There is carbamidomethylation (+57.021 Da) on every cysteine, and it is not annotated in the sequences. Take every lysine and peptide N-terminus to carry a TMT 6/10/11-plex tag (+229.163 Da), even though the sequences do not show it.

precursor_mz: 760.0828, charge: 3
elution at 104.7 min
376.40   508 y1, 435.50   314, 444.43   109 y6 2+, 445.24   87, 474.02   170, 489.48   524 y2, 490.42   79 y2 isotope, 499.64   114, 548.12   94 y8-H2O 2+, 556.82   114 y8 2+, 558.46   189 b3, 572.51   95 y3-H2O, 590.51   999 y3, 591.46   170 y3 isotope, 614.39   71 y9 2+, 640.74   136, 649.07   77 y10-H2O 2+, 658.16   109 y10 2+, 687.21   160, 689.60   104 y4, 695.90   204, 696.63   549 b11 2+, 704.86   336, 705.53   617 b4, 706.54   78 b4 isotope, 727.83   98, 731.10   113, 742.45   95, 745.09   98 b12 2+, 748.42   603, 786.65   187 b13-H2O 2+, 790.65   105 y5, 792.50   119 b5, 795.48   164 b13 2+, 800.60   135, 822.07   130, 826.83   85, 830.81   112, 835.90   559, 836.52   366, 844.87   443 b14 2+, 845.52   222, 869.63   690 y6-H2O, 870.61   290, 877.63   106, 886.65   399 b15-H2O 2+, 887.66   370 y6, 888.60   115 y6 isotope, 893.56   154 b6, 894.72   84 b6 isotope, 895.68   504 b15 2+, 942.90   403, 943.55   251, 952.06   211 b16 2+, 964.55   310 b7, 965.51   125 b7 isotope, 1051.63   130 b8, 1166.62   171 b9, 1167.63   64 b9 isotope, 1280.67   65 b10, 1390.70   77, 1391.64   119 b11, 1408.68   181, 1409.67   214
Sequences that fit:
1) SQIFSTASDNQ(-nh3)PTVTIK	90%
PTMs: ammonia loss on Q11
Calculated monoisotopic mass: 2277.2258 Da
Precursor error: +0.3 ppm
Cleavages seen: 14 of 16
Protein: Endoplasmic reticulum chaperone BiP (HSPA5, P11021)
Position in protein: 448-464
Neutral mass: 2277.227 Da

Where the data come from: The analysed material came from Homo sapiens. Digestion protease: trypsin. Setup: Orbitrap Fusion Lumos, CID. Expect fragment mass errors of up to 0.5 m/z.